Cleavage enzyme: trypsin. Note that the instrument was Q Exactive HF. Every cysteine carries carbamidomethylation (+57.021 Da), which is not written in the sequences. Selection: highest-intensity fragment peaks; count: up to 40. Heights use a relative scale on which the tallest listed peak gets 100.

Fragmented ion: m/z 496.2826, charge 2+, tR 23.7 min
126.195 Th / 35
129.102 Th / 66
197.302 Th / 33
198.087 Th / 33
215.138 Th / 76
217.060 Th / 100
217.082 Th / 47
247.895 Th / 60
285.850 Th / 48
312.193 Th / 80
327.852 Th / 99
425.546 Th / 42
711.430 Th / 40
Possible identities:
#1 KQPTPQPPV, 65%
#2 something unlisted, 35%
Observed mass: 990.551 Da
Interpreted peaks:
215.138  y2
312.193  y3